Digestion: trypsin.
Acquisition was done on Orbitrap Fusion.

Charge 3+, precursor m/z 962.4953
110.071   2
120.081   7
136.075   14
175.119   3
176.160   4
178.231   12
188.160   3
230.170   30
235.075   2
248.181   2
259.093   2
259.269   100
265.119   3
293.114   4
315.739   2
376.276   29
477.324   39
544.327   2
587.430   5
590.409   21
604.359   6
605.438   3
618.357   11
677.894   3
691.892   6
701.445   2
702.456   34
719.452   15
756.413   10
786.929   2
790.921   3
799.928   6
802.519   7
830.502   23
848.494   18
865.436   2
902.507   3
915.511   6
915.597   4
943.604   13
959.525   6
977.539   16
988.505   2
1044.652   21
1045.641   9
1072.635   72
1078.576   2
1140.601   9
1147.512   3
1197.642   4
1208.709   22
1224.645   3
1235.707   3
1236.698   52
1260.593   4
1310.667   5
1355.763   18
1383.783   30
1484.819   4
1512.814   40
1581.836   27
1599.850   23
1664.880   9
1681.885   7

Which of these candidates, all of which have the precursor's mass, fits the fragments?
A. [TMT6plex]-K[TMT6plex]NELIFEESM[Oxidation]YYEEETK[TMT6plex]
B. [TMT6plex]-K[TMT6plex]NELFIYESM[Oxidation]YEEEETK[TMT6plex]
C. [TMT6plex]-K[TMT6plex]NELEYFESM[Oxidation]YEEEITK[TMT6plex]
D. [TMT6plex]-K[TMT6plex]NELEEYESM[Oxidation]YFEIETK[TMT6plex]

C. The counts of b and y ions that match are 5 for A, 5 for B, 15 for C and 9 for D.

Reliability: firm, 99%
Peak labels: 1072.635 -> b5 | 477.324 -> y2 | 230.170 -> cleaved tag | 376.276 -> y1 | 1581.836 -> b9-NH3 | 1044.652 -> a5 | 590.409 -> y3 | 848.494 -> y5 | 977.539 -> y6 | 719.452 -> y4 | 136.075 -> imm. Y | 943.604 -> b4 | 618.357 -> b6 2+ | 756.413 -> b8 2+ | 1140.601 -> y7 | 1681.885 -> b10-CH4SO | 802.519 -> a3 | 120.081 -> imm. F | 799.928 -> b9 2+ | 691.892 -> b7 2+ | 959.525 -> y6-H2O | 587.430 -> b1 | 1310.667 -> y9-CH4SO | 293.114 -> int EY | 790.921 -> b9-H2O 2+ | 1235.707 -> b6 | 265.119 -> int EY-CO | 701.445 -> y4-H2O | 259.093 -> int EE | 235.075 -> int SM[Oxidation]